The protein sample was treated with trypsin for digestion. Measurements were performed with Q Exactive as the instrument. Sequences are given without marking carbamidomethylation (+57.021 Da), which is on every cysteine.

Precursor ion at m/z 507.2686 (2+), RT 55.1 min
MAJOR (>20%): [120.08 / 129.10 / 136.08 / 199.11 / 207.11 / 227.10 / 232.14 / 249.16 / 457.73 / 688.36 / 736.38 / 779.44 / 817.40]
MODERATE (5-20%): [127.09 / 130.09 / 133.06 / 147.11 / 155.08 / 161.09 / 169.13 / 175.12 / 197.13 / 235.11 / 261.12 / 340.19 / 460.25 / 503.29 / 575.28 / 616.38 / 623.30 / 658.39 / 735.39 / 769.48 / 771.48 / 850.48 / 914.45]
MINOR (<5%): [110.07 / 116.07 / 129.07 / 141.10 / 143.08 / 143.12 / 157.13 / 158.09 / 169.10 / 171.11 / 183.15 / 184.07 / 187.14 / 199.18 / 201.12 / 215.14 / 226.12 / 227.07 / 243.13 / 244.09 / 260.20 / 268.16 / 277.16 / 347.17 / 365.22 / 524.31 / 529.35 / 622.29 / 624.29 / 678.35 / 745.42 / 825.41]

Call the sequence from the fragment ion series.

The precursor, m/z 507.2686 with charge state 2+, has neutral mass 1012.523 Da.

With water plus a proton (19.018) as the starting point, the y ladder from the C-terminus reads:
y1 175.12: +156.10 = R
y2 232.14: +57.02 = G
y3 347.17: +115.03 = D
y4 460.25: +113.08 = L/I
y5 575.28: +115.03 = D
y6 688.36: +113.08 = L/I
y7 817.40: +129.04 = E
y8 914.45: +97.05 = P
Delta (MH+ - last y): 99.08 = V

The peptide that matches is VPELDLDGR, with a calculated mass of 1012.519 Da. Telling L from I takes more than these masses.

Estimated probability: 0.99
Fragment ions: y6 = 688.36 | y7 = 817.40 | y2 = 232.14 | y8^2+ = 457.73 | y8 = 914.45 | y1 = 175.12 | y5 = 575.28 | y4 = 460.25 | a2 = 169.13 | b2 = 197.13 | PEL internal = 340.19 | y3 = 347.17 | y1-NH3 = 158.09